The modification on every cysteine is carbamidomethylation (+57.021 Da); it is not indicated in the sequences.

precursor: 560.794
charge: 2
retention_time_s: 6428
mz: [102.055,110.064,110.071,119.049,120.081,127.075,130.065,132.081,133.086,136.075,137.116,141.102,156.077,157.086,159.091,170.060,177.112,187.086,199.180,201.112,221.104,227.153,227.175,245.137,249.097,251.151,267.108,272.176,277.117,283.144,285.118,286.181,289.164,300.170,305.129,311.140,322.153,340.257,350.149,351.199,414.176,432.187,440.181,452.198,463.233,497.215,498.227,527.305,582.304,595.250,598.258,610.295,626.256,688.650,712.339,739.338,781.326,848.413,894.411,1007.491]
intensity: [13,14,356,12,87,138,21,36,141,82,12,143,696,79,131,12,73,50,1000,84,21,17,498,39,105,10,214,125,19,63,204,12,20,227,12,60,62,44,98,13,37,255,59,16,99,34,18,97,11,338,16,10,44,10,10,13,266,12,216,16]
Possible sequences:
* LILWYFEH (almost certain, 99%)
Calculated mass: 1119.5753 Da
Protein match: CCAAT/enhancer-binding protein zeta (CEBPZ, Q03701)
Location: 330-337
Taxon: Homo sapiens
Precursor neutral mass: 1119.573 Da
Stretches of unproven order: none
Marked peaks:
156.077 y1
285.118 y2
432.187 y3
595.250 y4
781.326 y5
894.411 y6
1007.491 y7
227.175 b2
340.257 b3
267.108 y2-H2O
414.176 y3-H2O
199.180 a2
272.176 internal-LW-CO
277.117 internal-FE
283.144 internal-YF-CO
300.170 internal-LW
311.140 internal-YF
322.153 internal-WY-CO
350.149 internal-WY
440.181 internal-YFE
463.233 internal-LWY
497.215 internal-WYF
626.256 internal-WYFE
102.055 imm(E)
110.071 imm(H)
120.081 imm(F)
136.075 imm(Y)
159.091 imm(W)

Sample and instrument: The sample derives from Homo sapiens. Dissociation method: HCD.